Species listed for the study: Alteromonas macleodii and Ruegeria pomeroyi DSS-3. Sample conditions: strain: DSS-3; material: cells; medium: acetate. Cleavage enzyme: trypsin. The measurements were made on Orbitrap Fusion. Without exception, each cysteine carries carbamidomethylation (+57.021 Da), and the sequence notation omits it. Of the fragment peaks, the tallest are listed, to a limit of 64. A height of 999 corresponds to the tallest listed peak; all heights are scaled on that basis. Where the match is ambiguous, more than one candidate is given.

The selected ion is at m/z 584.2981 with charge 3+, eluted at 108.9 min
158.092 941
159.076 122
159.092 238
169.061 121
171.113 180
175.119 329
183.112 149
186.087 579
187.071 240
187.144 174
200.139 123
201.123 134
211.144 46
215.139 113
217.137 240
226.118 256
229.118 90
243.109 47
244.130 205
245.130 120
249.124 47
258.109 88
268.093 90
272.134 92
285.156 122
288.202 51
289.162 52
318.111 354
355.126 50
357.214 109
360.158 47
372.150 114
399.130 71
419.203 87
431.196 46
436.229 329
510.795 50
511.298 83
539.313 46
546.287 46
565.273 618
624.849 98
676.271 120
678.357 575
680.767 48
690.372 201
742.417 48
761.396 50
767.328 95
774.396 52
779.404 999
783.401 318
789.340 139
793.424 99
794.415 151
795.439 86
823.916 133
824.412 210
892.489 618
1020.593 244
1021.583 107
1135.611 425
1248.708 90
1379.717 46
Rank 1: NAGEMIDKLTIEFNR (confidence 0.99)
Modified residues: none | Calculated mass: 1749.8720 Da | Precursor mass error: +0.3 ppm | Bonds covered: 14 of 14 | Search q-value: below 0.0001 | Species: Ruegeria pomeroyi | Precursor neutral mass: 1749.872 Da
Interpreted peaks: a2 = 158.092, internal GE-CO = 159.076, b2-NH3 = 169.061, y1 = 175.119, b2 = 186.087, internal GE = 187.071, internal LT-CO = 187.144, internal ID-CO = 201.123, internal LT = 215.139, internal MI-CO = 217.137, internal ID = 229.118, b3 = 243.109, internal DK = 244.130, internal MI = 245.130, internal AGE = 258.109, y2-NH3 = 272.134, y2 = 289.162, internal GEM = 318.111, b4-NH3 = 355.126, internal IDK = 357.214, internal MID = 360.158, b4 = 372.150, y3-NH3 = 419.203, internal GEMI = 431.196, y3 = 436.229, y8++ = 510.795, y14+++ = 546.287, y4 = 565.273, y10++ = 624.849, y5 = 678.357, y11++ = 690.372, y6-H2O = 761.396, y13-H2O++ = 774.396, y6 = 779.404, y13++ = 783.401, y7 = 892.489, y8 = 1020.593, y9 = 1135.611, y10 = 1248.708